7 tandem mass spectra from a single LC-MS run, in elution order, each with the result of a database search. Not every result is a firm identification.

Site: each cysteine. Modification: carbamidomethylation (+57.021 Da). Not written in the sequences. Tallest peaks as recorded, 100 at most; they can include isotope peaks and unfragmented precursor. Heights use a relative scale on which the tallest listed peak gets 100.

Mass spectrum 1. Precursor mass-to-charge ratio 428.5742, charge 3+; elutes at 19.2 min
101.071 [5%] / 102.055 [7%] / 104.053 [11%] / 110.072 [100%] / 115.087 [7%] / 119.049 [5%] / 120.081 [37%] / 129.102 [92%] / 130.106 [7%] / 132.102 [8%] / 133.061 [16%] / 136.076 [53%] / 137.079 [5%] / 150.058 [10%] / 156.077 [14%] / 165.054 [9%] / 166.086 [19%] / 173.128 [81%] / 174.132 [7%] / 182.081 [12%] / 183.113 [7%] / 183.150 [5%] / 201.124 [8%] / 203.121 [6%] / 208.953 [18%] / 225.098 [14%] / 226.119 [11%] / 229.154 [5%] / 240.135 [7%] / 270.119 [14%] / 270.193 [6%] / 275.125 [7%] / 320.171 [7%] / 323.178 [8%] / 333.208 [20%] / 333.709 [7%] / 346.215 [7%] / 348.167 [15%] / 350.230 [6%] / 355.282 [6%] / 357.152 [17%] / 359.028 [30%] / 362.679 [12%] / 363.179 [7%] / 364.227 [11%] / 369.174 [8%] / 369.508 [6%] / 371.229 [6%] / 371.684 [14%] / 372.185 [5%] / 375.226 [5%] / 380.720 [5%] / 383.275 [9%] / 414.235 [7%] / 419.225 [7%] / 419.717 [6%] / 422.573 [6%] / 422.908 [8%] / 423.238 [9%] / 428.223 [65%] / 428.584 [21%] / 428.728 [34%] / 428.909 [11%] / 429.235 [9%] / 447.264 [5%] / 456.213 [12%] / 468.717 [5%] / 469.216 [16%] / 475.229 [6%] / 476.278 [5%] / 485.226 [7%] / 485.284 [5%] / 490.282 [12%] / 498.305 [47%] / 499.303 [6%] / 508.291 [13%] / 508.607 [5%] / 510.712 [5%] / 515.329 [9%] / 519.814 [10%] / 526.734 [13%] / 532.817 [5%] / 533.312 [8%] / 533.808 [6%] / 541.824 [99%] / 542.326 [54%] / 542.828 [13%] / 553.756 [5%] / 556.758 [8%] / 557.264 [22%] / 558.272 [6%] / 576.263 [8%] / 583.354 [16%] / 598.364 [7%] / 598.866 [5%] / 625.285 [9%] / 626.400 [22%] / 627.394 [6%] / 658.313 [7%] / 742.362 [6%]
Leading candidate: RLLDKTTVSHN (0.99)
Mods: none
Explained intensity: 22%
Bonds covered: 9 of 10
Taxon: Homo sapiens
Neutral mass: 1282.701 Da
Ions assigned: immonium H 110.072, y(1) 133.061, y(2) 270.119, b(2) 270.193, a(3) 355.282, y(3) 357.152, b(6)²⁺ 364.227, b(3) 383.275, precursor-H2O³⁺ 422.573, precursor-H2O³⁺ 13C 422.908, precursor-H2O³⁺ 13C2 423.238, y(4) 456.213, b(4) 498.305, b(4) 13C 499.303, y(5) 557.264, y(5) 13C 558.272, b(5) 626.400, y(6) 658.313

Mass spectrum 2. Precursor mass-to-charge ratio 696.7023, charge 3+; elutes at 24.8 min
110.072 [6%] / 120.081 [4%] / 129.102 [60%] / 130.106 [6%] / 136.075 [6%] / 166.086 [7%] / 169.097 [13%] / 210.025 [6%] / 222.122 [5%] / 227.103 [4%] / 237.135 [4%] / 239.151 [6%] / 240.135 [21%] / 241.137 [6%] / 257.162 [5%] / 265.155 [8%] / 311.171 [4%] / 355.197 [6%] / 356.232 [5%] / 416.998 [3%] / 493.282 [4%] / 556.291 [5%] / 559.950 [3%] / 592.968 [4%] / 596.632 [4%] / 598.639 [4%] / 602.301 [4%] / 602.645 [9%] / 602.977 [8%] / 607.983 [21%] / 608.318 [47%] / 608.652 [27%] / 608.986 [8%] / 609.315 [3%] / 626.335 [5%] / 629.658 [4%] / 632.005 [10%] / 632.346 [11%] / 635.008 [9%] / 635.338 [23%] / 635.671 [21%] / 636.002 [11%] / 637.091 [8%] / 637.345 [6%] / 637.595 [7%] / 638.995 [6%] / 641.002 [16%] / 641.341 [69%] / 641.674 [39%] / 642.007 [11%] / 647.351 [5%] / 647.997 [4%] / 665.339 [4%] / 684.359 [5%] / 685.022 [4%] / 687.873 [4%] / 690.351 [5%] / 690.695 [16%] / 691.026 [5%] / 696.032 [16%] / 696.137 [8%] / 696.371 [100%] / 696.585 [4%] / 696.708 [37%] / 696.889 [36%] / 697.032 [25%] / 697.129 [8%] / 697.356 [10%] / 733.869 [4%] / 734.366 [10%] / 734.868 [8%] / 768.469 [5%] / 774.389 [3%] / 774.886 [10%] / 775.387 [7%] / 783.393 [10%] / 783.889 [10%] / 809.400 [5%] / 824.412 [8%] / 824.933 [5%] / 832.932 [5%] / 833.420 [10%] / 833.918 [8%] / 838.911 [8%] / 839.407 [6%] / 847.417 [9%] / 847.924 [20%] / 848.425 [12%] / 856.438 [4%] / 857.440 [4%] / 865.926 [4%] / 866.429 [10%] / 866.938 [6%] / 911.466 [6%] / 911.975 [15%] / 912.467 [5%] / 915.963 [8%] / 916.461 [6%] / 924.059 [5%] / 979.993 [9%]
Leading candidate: KQVHDTNMRAKGTPEKVF isolated at M+2 (0.90)
Mods: none
Explained intensity: 37%
Bonds covered: 8 of 17
Taxon: Homo sapiens
Neutral mass: 2087.085 Da (M+2 peak)
Ions assigned: immonium H 110.072, b(2)-H2O²⁺ 120.081, y(1) 166.086, b(2)-H2O 239.151, b(2)-NH3 240.135, b(2)-NH3 13C 241.137, b(2) 257.162, y(2) 265.155, PEK internal 355.197, b(3) 356.232, b(4) 493.282, b(5) 608.318, precursor-NH3³⁺ 690.351, precursor³⁺ 696.032, precursor³⁺ 13C 696.371, precursor³⁺ 13C2 696.708, b(13)²⁺ 734.366, b(13)²⁺ 13C 734.868, b(14)-NH3²⁺ 774.389, b(14)-NH3²⁺ 13C 774.886, b(14)-NH3²⁺ 13C2 775.387, b(15)-NH3²⁺ 838.911, b(15)-NH3²⁺ 13C 839.407, b(15)²⁺ 847.417, b(15)²⁺ 13C 847.924, b(15)²⁺ 13C2 848.425, y(15)²⁺ 865.926, y(15)²⁺ 13C 866.429, y(15)²⁺ 13C2 866.938, b(16)²⁺ 911.466, b(16)²⁺ 13C 911.975

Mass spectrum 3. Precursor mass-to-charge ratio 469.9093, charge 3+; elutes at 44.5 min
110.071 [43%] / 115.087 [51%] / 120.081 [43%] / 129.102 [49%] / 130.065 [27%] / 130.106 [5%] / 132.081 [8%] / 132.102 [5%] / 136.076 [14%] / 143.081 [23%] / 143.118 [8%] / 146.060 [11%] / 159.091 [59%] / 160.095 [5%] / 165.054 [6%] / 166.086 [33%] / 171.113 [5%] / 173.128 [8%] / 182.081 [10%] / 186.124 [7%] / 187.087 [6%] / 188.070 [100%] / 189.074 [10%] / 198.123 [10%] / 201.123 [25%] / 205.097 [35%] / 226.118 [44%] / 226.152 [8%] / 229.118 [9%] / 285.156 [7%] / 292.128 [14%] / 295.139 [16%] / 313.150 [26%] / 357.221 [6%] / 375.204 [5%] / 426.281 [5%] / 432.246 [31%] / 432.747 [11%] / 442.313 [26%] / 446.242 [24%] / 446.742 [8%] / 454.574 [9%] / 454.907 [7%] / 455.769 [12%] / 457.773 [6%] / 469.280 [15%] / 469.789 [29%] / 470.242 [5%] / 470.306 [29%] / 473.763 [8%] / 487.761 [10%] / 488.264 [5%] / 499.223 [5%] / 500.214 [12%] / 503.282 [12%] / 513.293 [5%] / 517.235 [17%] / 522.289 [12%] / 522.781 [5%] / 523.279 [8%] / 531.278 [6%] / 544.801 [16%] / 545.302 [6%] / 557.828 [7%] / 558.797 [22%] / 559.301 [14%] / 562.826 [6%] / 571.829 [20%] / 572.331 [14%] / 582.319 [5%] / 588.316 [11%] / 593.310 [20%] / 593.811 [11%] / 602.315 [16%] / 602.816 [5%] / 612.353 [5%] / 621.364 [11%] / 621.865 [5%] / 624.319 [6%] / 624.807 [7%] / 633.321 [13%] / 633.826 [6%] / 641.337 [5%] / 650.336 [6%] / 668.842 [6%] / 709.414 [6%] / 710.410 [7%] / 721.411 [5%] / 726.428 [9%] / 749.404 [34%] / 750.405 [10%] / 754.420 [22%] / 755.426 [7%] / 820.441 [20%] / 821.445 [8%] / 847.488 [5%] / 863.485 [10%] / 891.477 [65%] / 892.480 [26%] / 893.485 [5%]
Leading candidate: AAVERNLHPQSW (0.99)
Mods: none
Explained intensity: 40%
Bonds covered: 7 of 11
Taxon: Homo sapiens
Neutral mass: 1406.706 Da
Ions assigned: immonium H 110.071, a(2) 115.087, b(2) 143.081, immonium W 159.091, immonium W 13C 160.095, y(1)-H2O 187.087, y(1) 205.097, y(2) 292.128, PQS-H2O internal 295.139, PQS internal 313.150, b(8)²⁺ 446.242, b(8)²⁺ 13C 446.742, y(4)-H2O 499.223, y(4)-NH3 500.214, y(4) 517.235, b(10)²⁺ 558.797, b(10)²⁺ 13C 559.301, b(11)-H2O²⁺ 593.310, b(11)-H2O²⁺ 13C 593.811, b(11)²⁺ 602.315, b(11)²⁺ 13C 602.816, y(10)-NH3²⁺ 624.807, y(10)²⁺ 633.321, y(10)²⁺ 13C 633.826, b(6) 641.337, y(11)²⁺ 668.842, a(7) 726.428, b(7) 754.420, b(7) 13C 755.426, a(8) 863.485, b(8) 891.477, b(8) 13C 892.480, b(8) 13C2 893.485

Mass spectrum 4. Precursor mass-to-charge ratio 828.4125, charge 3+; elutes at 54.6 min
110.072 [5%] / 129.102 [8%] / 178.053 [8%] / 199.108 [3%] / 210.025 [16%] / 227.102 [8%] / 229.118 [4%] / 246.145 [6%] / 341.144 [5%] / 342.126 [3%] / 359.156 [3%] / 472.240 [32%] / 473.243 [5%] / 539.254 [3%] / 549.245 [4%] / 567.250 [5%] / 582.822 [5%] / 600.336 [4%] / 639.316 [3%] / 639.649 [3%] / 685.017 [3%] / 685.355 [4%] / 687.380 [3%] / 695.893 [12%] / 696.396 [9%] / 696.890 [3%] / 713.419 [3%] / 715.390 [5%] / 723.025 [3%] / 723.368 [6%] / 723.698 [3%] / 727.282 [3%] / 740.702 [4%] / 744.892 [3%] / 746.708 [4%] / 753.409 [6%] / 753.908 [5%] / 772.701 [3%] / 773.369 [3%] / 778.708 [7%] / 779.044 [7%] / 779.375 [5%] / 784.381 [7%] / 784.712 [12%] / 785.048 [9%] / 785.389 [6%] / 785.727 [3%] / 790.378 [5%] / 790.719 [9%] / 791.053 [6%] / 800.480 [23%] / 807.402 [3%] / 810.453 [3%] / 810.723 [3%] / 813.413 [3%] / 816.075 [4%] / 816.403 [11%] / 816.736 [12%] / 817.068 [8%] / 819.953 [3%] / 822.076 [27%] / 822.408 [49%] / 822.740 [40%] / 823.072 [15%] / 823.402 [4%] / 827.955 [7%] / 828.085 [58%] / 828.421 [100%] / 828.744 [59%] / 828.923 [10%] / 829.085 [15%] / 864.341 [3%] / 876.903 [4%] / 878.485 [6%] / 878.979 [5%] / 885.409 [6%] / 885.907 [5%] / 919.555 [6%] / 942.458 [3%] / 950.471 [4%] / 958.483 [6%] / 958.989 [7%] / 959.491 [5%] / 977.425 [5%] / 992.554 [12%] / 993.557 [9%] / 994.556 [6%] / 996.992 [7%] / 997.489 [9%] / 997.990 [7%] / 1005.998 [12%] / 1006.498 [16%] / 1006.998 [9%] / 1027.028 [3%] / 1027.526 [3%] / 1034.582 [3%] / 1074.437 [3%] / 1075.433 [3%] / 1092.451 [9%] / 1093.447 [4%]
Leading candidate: ESVNHCHLN(deam)GIVHRDLKPENL isolated at M+1 (0.90)
Mods: deamidation on N9
Explained intensity: 43%
Bonds covered: 10 of 20
Taxon: Homo sapiens
Neutral mass: 2482.216 Da (M+1 peak)
Ions assigned: immonium H 110.072, PE-CO internal 199.108, PE internal 227.102, y(2)-NH3 229.118, y(2) 246.145, PEN internal 341.144, y(4) 472.240, y(4) 13C 473.243, a(5) 539.254, b(5)-H2O 549.245, b(5) 567.250, y(5) 600.336, y(12)-NH3²⁺ 687.380, y(12)²⁺ 695.893, y(12)²⁺ 13C 696.396, y(6) 713.419, b(6) 727.282, y(13)-NH3²⁺ 744.892, y(13)²⁺ 753.409, y(13)²⁺ 13C 753.908, precursor-H2O³⁺ 822.076, precursor-NH3³⁺ 822.408, precursor-NH3³⁺ 13C 822.740, precursor-NH3³⁺ 13C2 823.072, precursor-NH3³⁺ 13C3 823.402, b(7) 864.341, b(15)-NH3²⁺ 876.903, y(15)²⁺ 878.485, y(15)²⁺ 13C 878.979, b(15)²⁺ 885.409, b(15)²⁺ 13C 885.907, y(16)²⁺ 958.483, y(16)²⁺ 13C 958.989, y(16)²⁺ 13C2 959.491, b(8) 977.425, b(17)-H2O²⁺ 996.992, b(17)-NH3²⁺ 997.489, b(17)-NH3²⁺ 13C 997.990, b(17)²⁺ 1005.998, b(17)²⁺ 13C 1006.498, b(17)²⁺ 13C2 1006.998, y(17)²⁺ 1027.028, y(17)²⁺ 13C 1027.526, b(9)-H2O 1074.437, b(9)-H2O 13C 1075.433, b(9) 1092.451, b(9) 13C 1093.447

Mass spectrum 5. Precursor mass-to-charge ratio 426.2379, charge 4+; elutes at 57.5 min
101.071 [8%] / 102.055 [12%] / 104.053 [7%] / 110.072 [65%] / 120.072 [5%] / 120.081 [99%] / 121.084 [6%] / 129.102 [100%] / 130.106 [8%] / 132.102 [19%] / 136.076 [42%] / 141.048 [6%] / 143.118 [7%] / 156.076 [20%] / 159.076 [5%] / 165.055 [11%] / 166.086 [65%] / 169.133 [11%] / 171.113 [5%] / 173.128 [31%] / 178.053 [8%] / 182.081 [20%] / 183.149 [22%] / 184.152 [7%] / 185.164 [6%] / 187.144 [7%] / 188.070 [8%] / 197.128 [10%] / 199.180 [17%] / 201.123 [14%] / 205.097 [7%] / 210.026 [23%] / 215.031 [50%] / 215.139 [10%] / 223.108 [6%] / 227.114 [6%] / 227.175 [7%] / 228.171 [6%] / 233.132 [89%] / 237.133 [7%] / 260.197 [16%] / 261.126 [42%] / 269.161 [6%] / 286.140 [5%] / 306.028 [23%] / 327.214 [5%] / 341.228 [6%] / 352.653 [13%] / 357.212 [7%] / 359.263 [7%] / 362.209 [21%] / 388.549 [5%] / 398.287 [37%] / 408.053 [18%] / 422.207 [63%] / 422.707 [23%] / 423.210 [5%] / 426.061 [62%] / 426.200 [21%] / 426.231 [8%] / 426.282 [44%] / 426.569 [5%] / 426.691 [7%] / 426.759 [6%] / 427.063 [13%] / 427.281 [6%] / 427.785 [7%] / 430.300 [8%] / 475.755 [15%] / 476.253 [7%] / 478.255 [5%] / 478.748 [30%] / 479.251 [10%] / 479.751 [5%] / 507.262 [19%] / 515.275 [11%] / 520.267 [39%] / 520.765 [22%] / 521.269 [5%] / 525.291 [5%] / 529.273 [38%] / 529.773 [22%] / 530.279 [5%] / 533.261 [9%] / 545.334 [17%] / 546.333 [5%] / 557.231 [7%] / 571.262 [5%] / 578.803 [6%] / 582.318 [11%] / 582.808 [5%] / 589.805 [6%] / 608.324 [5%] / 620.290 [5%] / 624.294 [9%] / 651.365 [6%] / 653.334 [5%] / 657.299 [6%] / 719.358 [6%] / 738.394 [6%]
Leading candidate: SRPSGRSDLTVDAVKL isolated at M+1 (0.99)
Mods: none
Explained intensity: 21%
Bonds covered: 8 of 15
Taxon: Homo sapiens
Neutral mass: 1700.922 Da (M+1 peak)
Ions assigned: y(1) 132.102, b(2)-NH3 227.114, y(2) 260.197, y(3) 359.263, b(8)²⁺ 422.207, b(8)²⁺ 13C 422.707, b(8)²⁺ 13C2 423.210, y(4) 430.300, b(9)²⁺ 478.748, b(9)²⁺ 13C 479.251, b(9)²⁺ 13C2 479.751, b(10)-H2O²⁺ 520.267, b(10)-H2O²⁺ 13C 520.765, b(10)-H2O²⁺ 13C2 521.269, b(10)²⁺ 529.273, b(10)²⁺ 13C 529.773, b(10)²⁺ 13C2 530.279, y(5) 545.334, y(5) 13C 546.333, b(11)²⁺ 578.803

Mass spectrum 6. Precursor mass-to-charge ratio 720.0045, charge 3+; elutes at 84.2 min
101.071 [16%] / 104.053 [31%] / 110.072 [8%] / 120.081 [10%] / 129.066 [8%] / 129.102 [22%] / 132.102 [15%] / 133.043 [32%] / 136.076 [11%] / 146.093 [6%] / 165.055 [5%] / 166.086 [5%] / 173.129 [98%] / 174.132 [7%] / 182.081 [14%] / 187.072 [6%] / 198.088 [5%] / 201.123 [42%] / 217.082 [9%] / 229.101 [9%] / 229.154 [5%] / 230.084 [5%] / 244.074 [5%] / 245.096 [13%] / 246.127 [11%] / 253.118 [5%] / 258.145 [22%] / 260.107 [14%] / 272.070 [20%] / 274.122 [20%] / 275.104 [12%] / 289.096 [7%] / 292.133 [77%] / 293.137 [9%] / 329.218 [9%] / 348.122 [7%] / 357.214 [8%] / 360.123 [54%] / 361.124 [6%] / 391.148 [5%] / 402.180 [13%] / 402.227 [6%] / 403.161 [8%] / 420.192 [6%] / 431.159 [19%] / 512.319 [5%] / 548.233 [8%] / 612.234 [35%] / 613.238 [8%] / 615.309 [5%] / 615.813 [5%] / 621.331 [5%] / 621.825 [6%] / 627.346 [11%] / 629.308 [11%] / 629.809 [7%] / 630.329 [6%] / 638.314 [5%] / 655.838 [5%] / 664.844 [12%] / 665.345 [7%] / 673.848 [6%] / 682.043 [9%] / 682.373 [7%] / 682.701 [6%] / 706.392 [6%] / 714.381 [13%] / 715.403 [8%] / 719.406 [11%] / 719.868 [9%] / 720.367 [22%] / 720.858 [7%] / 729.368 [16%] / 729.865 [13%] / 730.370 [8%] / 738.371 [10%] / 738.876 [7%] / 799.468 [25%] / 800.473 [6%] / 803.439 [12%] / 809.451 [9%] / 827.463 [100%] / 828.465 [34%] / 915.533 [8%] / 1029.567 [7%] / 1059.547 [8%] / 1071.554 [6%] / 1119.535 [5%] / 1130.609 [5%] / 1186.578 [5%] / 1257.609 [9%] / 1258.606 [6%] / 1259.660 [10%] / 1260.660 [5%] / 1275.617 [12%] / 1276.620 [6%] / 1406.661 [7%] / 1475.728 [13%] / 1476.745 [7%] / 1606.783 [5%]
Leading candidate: TVGVTTRTVNTESEMMQCL isolated at M+1 (0.99)
Mods: only the fixed ones
Explained intensity: 44%
Bonds covered: 14 of 18
Taxon: Homo sapiens
Neutral mass: 2156.992 Da (M+1 peak)
Ions assigned: immonium Q 101.071, immonium M 104.053, y(1) 132.102, immonium C(cam) 133.043, a(2) 173.129, a(2) 13C 174.132, b(2) 201.123, b(3) 258.145, y(2)-H2O 274.122, y(2) 292.133, y(2) 13C 293.137, a(4) 329.218, SEM internal 348.122, b(4) 357.214, MMQ internal 391.148, y(3)-H2O 402.180, y(3)-NH3 403.161, y(3) 420.192, b(12)-H2O²⁺ 621.331, b(12)-NH3²⁺ 621.825, b(12)²⁺ 630.329, b(13)-H2O²⁺ 664.844, b(13)-H2O²⁺ 13C 665.345, b(13)²⁺ 673.848, b(7) 715.403, b(14)-H2O²⁺ 729.368, b(14)-H2O²⁺ 13C 729.865, b(14)-H2O²⁺ 13C2 730.370, b(14)²⁺ 738.371, b(14)²⁺ 13C 738.876, b(9) 915.533, b(10) 1029.567, b(11) 1130.609, b(12) 1259.660, b(12) 13C 1260.660, b(14) 1475.728, b(15) 1606.783

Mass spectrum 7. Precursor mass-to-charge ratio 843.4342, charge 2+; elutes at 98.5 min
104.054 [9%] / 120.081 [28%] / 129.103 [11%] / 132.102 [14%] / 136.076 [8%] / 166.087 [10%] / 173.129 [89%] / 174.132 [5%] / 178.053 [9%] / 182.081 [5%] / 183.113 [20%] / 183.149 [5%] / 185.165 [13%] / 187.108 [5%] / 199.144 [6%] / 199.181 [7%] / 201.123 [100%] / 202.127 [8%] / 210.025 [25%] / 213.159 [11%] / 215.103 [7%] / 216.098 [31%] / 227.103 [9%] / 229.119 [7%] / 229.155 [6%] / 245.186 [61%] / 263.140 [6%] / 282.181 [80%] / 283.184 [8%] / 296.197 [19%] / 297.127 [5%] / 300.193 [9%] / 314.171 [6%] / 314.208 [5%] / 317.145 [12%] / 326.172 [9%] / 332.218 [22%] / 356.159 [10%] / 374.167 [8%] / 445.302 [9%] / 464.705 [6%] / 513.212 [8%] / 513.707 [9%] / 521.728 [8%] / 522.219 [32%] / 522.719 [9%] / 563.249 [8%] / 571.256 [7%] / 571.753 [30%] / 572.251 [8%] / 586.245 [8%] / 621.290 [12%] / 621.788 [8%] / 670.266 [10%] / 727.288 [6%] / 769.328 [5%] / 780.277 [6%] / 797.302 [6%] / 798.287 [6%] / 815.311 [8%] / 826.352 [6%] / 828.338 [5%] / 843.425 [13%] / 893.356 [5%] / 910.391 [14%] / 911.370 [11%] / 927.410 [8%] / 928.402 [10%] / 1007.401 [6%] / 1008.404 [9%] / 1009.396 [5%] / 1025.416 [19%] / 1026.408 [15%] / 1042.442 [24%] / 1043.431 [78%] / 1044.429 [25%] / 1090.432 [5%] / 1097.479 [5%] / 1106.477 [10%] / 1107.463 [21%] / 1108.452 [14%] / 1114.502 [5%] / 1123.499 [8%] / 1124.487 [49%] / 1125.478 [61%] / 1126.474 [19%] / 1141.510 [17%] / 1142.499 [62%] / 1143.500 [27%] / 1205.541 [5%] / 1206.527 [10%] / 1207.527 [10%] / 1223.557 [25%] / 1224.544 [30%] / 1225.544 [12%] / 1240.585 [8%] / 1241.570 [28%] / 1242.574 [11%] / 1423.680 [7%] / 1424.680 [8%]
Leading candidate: TNTGPDN(deam)NLDVVISLL (0.65) or TNTGPDNN(deam)LDVVISLL (0.35)
Taxon: Homo sapiens
Neutral mass: 1684.854 Da
Ions assigned, assuming the first: y(1) 132.102, b(2) 216.098, y(2) 245.186, VIS-H2O internal 282.181, VIS-H2O internal 13C 283.184, VIS internal 300.193, DVV internal 314.171, y(3)-H2O 314.208, b(3) 317.145, y(3) 332.218, b(4)-H2O 356.159, b(4) 374.167, y(4) 445.302, b(6) 586.245, PDN(deam)NLD internal 670.266, b(8)-H2O 797.302, b(8)-NH3 798.287, b(8) 815.311, b(9)-H2O 910.391, b(9)-NH3 911.370, b(9) 928.402, b(10)-H2O 1025.416, b(10) 1043.431, b(10) 13C 1044.429, a(11) 1114.502, b(11)-H2O 1124.487, b(11)-NH3 1125.478, b(11)-NH3 13C 1126.474, b(11) 1142.499, b(11) 13C 1143.500, b(12)-H2O 1223.557, b(12)-NH3 1224.544, b(12)-NH3 13C 1225.544, b(12) 1241.570, b(12) 13C 1242.574, b(14)-H2O 1423.680, b(14)-H2O 13C 1424.680

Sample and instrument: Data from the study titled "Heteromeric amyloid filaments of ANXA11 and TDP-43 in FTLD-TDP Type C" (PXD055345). Biological source: Homo sapiens. Recorded for this sample: material: prefrontal cortex, sarkosyl-insoluble filament extract; clinical group: FTLD-TDP type C; extract: sarkosyl-insoluble, chymotrypsin digest; fraction: 3. The sample was digested using chymotrypsin. Instrument = Q Exactive Plus; fragmentation = HCD.